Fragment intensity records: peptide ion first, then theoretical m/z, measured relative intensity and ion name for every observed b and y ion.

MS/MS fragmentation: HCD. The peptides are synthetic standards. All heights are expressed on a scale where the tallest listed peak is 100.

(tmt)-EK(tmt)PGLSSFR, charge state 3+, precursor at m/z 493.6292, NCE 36
[175.119,88] "y1"
[322.187,8] "y2"
[358.739,57] "b2^2"
[359.213,31] "b1"
[382.208,3] "y7^2"
[407.265,4] "b3^2"
[409.219,6] "y3"
[435.776,37] "b4^2"
[492.318,44] "b5^2"
[496.251,14] "y4"
[535.834,67] "b6^2"
[560.837,60] "y8^2"
[579.350,100] "b7^2"
[609.336,7] "y5"
[652.884,42] "b8^2"
[666.357,15] "y6"
[716.471,6] "b2"
[763.410,87] "y7"
[870.545,2] "b4"

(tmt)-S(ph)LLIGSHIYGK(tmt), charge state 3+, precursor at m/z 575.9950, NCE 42
[376.276,14] "y1"
[397.169,10] "b1"
[423.755,2] "y5^2"
[433.297,47] "y2"
[495.782,5] "y7^2"
[509.270,5] "b7^2"
[510.253,4] "b2"
[552.324,1] "y8^2"
[596.361,100] "y3"
[623.337,20] "b3"
[709.445,28] "y4"
[736.421,11] "b4"
[793.442,6] "b5"
[846.503,1] "y5"
[880.474,3] "b6"
[990.557,2] "y7"

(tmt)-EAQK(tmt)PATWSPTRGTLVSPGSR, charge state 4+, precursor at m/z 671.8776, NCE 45
[175.119,100] "y1"
[208.616,3] "y4^2"
[252.132,9] "y5^2"
[262.151,7] "y2"
[319.172,8] "y3"
[358.208,2] "y7^2"
[359.213,68] "b1"
[416.225,59] "y4"
[430.250,42] "b2"
[458.287,68] "b4^2"
[503.257,46] "y5"
[506.813,5] "b5^2"
[515.294,4] "y10^2"
[542.332,33] "b6^2"
[558.308,55] "b3"
[592.856,43] "b7^2"
[602.326,37] "y6"
[604.677,3] "b12^3"
[614.344,13] "y12^2"
[623.684,1] "b13^3"
[657.367,8] "b14^3"
[657.860,6] "y13^2"
[685.895,14] "b8^2"
[695.062,7] "b15^3"
[715.410,32] "y7"
[729.411,26] "b9^2"
[750.900,6] "y14^2"
[752.420,4] "y19^3"
[789.446,3] "b18^3"
[801.423,8] "y15^2"
[816.457,13] "y8"
[828.461,8] "b11^2"
[836.942,7] "y16^2"
[837.464,12] "b20^3"
[873.479,50] "y9"
[885.468,32] "y17^2"
[915.566,12] "b4"
[985.547,9] "b14^2"
[1029.580,5] "y10"
[1163.645,3] "y20^2"
[1255.692,6] "b20^2"

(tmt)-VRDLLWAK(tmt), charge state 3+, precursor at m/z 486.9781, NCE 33
[224.160,1] "y2^2"
[243.174,7] "b2^2"
[300.687,85] "b3^2"
[317.200,8] "y3^2"
[329.239,2] "b1"
[357.229,15] "b4^2"
[376.276,53] "y1"
[413.771,32] "b5^2"
[447.313,100] "y2"
[506.811,31] "b6^2"
[542.329,12] "b7^2"
[565.848,1] "y7^2"
[600.367,4] "b3"
[633.392,56] "y3"
[713.451,3] "b4"
[746.476,6] "y4"
[826.535,9] "b5"
[859.560,11] "y5"
[974.587,2] "y6"
[1012.614,2] "b6"
[1083.651,2] "b7"

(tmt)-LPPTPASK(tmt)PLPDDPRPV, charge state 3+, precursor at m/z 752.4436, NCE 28
[343.254,17] "b1"
[468.293,100] "y4"
[583.320,1] "y5"
[625.897,4] "b8^2"
[730.966,3] "b10^2"
[837.006,5] "b12^2"
[894.519,99] "b13^2"
[957.038,7] "y16^2"

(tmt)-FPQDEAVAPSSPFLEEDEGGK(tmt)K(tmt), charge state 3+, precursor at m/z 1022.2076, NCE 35
[367.270,2] "y2^2"
[376.276,26] "y1"
[377.239,100] "b1"
[395.781,4] "y3^2"
[424.292,23] "y4^2"
[474.291,3] "b2"
[488.813,49] "y5^2"
[546.327,13] "y6^2"
[602.350,18] "b3"
[610.848,13] "y7^2"
[675.369,9] "y8^2"
[717.377,66] "b4"
[731.911,12] "y9^2"
[733.534,8] "y2"
[790.555,11] "y3"
[805.445,3] "y10^2"
[846.419,41] "b5"
[847.577,34] "y4"
[853.972,47] "y11^2"
[897.488,14] "y12^2"
[917.457,86] "b6"
[941.004,5] "y13^2"
[976.619,38] "y5"
[989.530,51] "y14^2"
[1016.525,87] "b7"
[1025.049,20] "y15^2"
[1087.562,93] "b8"
[1091.646,26] "y6"
[1110.102,3] "y17^2"
[1174.623,5] "y18^2"
[1184.615,1] "b9"
[1220.689,26] "y7"
[1271.647,7] "b10"
[1344.692,4] "y21^2"
[1345.173,7] "b21^2"
[1349.731,29] "y8"
[1358.679,9] "b11"
[1455.732,11] "b12"
[1462.815,14] "y9"
[1602.800,5] "b13"
[1609.884,6] "y10"
[1706.937,20] "y11"
[1793.969,4] "y12"
[1844.927,2] "b15"
[1881.001,4] "y13"
[1978.053,14] "y14"